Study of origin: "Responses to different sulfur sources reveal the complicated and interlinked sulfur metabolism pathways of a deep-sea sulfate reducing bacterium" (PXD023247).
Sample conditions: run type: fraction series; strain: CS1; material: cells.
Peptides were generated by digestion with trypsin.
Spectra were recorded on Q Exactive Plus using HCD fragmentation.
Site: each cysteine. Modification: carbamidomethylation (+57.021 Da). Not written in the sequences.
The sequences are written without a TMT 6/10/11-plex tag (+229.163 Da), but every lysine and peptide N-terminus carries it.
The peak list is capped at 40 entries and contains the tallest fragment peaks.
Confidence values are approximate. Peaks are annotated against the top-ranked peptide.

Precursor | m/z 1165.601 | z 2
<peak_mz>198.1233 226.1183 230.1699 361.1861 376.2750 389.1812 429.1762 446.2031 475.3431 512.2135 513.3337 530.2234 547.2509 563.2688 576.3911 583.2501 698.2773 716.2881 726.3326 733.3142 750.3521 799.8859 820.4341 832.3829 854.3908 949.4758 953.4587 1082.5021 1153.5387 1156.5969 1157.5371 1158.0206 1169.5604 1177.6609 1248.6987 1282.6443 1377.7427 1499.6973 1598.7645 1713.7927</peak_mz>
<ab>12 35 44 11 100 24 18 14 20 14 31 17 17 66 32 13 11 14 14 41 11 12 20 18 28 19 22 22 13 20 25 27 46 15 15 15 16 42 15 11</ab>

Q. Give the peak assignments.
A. y1 +K = 376.2750, y2 +V = 475.3431, y3 +T = 576.3911, y9 = 1177.6609, y10 +A = 1248.6987, y11 +E = 1377.7427, b3 +SMD = 563.2688, b4 +Y = 726.3326, b5 +Q = 854.3908, b6 +V = 953.4587, b7 +E = 1082.5021, b8 +A = 1153.5387, prec-18(2+) = 1156.5969, intact tag = 230.1699

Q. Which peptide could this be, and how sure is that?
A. SMDYQVEAGSENTLTVK (0.99)